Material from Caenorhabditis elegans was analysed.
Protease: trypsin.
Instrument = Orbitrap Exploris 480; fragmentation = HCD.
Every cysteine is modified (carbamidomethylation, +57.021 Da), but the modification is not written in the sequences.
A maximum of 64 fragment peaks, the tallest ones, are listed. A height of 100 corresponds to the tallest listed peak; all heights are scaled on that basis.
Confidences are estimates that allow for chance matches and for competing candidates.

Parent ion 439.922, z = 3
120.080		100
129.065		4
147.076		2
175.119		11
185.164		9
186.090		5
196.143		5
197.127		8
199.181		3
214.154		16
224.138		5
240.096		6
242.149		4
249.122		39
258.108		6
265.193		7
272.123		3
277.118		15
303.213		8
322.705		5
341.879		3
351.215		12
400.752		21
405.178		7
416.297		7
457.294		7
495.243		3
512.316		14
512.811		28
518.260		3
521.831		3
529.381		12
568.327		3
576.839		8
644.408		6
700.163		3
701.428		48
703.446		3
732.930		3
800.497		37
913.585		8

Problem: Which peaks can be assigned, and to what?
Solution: 120.08: imm F, 175.12: y1, 214.15: internal QI-CO, 240.10: internal EQ-H2O, 242.15: internal QI, 249.12: a2, 258.11: internal EQ, 265.19: y4 2+, 272.12: internal VGD, 277.12: b2, 303.21: y2, 322.71: y5 2+, 351.22: y6 2+, 400.75: y7 2+, 405.18: b3, 416.30: y3, 457.29: y8 2+, 512.32: y9-H2O 2+, 512.81: y9-NH3 2+, 518.26: b4, 529.38: y4, 576.84: y10-H2O 2+, 644.41: y5, 701.43: y6, 800.50: y7, 913.59: y8

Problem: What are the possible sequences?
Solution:
1) FEQIVGDLIKR - 99%

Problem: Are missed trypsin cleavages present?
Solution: Yes: after K10 (1 in all).